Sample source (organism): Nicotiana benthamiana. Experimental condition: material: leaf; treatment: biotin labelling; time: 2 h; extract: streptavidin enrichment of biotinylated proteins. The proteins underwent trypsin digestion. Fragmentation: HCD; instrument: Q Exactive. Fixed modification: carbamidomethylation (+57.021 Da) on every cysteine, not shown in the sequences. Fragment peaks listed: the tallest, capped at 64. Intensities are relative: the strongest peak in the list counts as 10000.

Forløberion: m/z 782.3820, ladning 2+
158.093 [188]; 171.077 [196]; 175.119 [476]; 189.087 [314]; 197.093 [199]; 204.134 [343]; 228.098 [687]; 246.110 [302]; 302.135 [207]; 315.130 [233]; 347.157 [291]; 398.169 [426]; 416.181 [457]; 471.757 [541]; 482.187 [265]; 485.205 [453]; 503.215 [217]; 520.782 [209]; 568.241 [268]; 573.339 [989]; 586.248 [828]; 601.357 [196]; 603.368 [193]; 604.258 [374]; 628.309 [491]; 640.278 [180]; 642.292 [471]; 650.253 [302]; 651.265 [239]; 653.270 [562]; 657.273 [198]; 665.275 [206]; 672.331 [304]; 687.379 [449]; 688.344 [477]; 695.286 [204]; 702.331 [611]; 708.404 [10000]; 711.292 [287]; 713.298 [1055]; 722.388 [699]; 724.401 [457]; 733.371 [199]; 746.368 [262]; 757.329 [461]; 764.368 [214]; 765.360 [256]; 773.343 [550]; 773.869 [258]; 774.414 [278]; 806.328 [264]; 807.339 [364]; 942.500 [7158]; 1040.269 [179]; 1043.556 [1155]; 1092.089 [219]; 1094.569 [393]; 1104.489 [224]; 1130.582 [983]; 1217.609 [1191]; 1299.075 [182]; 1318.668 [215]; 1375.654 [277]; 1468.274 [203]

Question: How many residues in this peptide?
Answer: Residues: 16.

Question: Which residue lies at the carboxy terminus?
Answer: Arginine (R)

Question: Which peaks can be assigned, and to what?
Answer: 175.12 y1 +R | 573.34 y5 | 687.38 y6 +N | 774.41 y7 +S | 942.50 y9 +PA | 471.76 y9²⁺ | 1043.56 y10 +T | 1130.58 y11 +S | 1217.61 y12 +S | 1318.67 y13 +T | 688.34 y14²⁺ +G | 189.09 b2 +TS | 246.11 b3 +G | 347.16 b4 +T | 158.09 y1-NH3 | 171.08 b2-H2O | 228.10 b3-H2O | 416.18 b5-H2O | 503.22 b6-H2O | 604.26 b7-H2O | 773.87 precursor-NH3²⁺

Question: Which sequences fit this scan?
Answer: TSGTSSTPASNPTSLR, 99%

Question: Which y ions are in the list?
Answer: y1, y5, y6, y7, y9, y10, y11, y12, y13 and y14.

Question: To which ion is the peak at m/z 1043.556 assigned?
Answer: The peak at m/z 1043.556 is y10: the last 10 residues (TPASNPTSLR), charge 1+.

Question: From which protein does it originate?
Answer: Transmembrane protein 33 homolog (LOC104224629, A0A1U7W3J0, Nicotiana sylvestris), residues 107 to 122; number of other genes with the same peptide: 2.

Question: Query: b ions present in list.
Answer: b2, b3 and b4.